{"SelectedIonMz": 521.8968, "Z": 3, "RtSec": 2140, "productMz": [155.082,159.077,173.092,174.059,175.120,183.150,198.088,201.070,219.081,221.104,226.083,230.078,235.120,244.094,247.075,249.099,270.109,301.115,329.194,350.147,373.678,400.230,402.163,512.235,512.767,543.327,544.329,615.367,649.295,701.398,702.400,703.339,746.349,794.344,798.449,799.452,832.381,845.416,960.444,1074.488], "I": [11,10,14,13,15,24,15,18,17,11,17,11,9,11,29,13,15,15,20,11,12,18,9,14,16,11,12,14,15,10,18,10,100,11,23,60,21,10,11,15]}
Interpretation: MDATANDVPHDSYK 0.99
Modifications: none
Calculated monoisotopic mass: 1562.6671 Da
Explained intensity: 36%
Bond coverage: 7 of 13
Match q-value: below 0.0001
From protein: Protein disulfide-isomerase A4 (pdia4, Q1ECX9)
Taxon: Danio rerio
Explained peaks: 512.24 -> y4 | 649.30 -> y5 +H | 746.35 -> y6 +P | 373.68 -> y6²⁺ | 845.42 -> y7 +V | 960.44 -> y8 +D | 1074.49 -> y9 +N | 247.08 -> b2 +MD | 219.08 -> a2 | 301.12 -> int. AND | 350.15 -> int. PHD | 402.16 -> int. TAND
Further peaks fit a co-eluting peptide: QDPSATLPGR/2 at m/z 521.27, with 175.12 -> y1 | 244.09 -> b2 | 329.19 -> y3 | 543.33 -> y5 | 701.40 -> y7 | 798.45 -> y8

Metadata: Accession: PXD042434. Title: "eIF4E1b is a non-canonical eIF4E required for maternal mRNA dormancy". The sample was sourced from Danio rerio. Enzyme used for proteolysis: trypsin. Fragmentation technique: HCD.